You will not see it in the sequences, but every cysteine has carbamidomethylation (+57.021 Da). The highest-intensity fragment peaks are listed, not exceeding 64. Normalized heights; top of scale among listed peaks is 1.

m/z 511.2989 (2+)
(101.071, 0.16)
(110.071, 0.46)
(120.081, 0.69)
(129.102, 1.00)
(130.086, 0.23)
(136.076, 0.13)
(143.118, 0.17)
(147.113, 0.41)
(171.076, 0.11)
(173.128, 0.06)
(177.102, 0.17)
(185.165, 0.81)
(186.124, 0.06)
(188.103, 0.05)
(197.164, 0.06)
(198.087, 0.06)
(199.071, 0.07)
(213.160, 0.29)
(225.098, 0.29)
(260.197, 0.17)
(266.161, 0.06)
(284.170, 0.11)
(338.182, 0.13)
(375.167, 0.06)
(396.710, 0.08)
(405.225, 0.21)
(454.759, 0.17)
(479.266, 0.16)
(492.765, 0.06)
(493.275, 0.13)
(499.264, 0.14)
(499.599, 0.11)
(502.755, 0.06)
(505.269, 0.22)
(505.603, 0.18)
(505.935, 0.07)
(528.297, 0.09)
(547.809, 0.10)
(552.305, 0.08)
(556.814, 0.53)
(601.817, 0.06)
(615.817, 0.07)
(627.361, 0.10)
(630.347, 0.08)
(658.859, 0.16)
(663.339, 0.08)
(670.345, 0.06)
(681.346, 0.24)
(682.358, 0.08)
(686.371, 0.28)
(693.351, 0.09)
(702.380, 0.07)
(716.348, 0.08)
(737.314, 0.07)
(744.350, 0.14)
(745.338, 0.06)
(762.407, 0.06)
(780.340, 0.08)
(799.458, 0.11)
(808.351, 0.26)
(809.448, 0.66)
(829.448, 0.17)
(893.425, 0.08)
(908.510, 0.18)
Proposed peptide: IVKEYELK, 0.99
Calculated mass: 1020.5855 Da
Precursor error: -2.2 ppm
Bond coverage: 6 of 7
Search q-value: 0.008
Observed mass: 1020.583 Da
Residues whose order the peaks leave open: Y5-E6
Peak identities:
mz,ion
129.102,y1-H2O
130.086,y1-NH3
136.076,Imm-Y
147.113,y1
185.165,a2
213.160,b2
260.197,y2
396.710,y6-NH3++
405.225,y6++
454.759,y7++
552.305,y4
663.339,y5-H2O
681.346,y5
762.407,b6
809.448,y6
908.510,y7

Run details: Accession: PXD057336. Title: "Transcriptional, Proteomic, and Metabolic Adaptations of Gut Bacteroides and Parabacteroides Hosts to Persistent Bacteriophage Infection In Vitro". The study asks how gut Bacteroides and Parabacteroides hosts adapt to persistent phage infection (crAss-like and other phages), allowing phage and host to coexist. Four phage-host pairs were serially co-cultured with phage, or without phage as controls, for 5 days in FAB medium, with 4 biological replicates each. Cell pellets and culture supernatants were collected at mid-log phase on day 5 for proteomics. Proteolytic enzyme: trypsin. The fragmentation method was HCD, and the measurements were made on Orbitrap Exploris 480.